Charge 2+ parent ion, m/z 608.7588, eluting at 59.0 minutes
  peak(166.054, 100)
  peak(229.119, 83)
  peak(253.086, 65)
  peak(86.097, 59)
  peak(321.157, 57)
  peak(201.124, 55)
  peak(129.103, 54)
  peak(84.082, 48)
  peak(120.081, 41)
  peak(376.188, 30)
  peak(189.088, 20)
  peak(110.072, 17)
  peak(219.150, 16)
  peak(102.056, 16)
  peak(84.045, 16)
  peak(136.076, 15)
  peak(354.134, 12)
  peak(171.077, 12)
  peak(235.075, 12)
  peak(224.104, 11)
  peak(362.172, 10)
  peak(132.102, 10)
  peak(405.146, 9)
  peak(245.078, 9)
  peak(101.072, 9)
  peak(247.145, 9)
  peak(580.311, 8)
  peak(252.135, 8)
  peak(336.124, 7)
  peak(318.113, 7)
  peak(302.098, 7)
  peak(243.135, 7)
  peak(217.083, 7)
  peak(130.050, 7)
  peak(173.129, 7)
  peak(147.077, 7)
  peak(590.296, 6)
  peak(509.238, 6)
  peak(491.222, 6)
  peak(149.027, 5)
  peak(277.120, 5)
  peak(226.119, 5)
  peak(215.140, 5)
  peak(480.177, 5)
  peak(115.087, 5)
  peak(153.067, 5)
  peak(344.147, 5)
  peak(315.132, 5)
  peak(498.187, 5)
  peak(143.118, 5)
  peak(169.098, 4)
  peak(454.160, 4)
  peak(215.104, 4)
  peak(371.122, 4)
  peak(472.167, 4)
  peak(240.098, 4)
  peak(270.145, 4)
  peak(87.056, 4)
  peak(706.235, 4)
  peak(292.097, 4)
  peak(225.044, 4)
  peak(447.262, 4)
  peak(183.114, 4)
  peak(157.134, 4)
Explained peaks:
- 166.054: y1 +M(ox)
- 253.086: y2 +S
- 354.134: y3 +T
- 498.187: y5 +GS
- 229.119: b2 +VE
- 376.188: b3 +F
- 189.088: y2-CH4SO
- 235.075: y2-H2O
- 336.124: y3-H2O
- 480.177: y5-H2O
- 201.124: a2
- 215.104: internal VD
- 217.083: internal DE-CO
- 219.150: internal FV-CO
- 245.078: internal DE
- 247.145: internal FV
- 277.120: internal EF
- 302.098: internal DEG
- 344.147: internal VDE
- 362.172: internal FVD
- 84.045: imm. E-H2O
- 102.056: imm. E
- 120.081: imm. F
Candidate: VEFVDEGSTSM(ox) (99%)
Mods: oxidation on M11
Mass error: +5.3 ppm
Intensity explained: 54%
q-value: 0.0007
Protein match: E3 ubiquitin-protein ligase SHPRH (SHPRH, Q149N8)
Protein's organism: Homo sapiens
Precursor neutral mass: 1215.503 Da

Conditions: The origin of the sample is Homo sapiens. Experimental condition: strain: HAP1; material: cultured cells; extract: HLA class I immunopeptides (W6/32 immunoprecipitation). Digestion protocol: none (no protease). Fragmentation: HCD; instrument: Q Exactive HF.